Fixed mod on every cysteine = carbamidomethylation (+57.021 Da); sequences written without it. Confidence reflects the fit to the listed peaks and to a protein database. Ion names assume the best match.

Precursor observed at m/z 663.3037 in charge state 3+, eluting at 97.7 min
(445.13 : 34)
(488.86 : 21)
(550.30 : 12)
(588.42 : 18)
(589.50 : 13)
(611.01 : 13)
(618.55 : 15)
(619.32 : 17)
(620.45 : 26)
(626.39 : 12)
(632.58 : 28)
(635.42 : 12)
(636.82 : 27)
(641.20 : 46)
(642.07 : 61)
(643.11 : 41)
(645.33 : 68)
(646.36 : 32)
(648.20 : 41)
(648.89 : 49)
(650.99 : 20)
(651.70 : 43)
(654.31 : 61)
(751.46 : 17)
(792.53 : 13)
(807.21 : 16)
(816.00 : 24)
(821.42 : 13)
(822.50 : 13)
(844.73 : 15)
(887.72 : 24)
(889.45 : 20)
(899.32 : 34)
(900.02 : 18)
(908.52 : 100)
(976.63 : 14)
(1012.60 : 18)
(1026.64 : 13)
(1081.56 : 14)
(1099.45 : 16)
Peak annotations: 588.42 y5; 645.33 y6; 792.53 y7; 889.45 y8; 445.13 y8^2; 976.63 y9; 488.86 y9^2; 751.46 y13^2; 816.00 y14^2; 908.52 y16^2; 1012.60 b8; 1099.45 b9; 550.30 b9^2; 1081.56 b9-H2O; 646.36 y6 M+1
Match: [Carbamyl]-EGQEFHLQSPFGPSPCK - 80%
Precursor neutral mass: 1986.889 Da

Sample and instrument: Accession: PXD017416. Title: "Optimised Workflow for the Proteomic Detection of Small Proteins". Organism: Bacillus subtilis subsp. subtilis str. 168. Experimental condition: strain: 168 trp+; material: cells; extract: Lys-C digest; method: LTQ Orbitrap Elite, CID. Spectra were acquired by CID fragmentation. Fragments were measured at unit resolution, so match them within 0.5 m/z.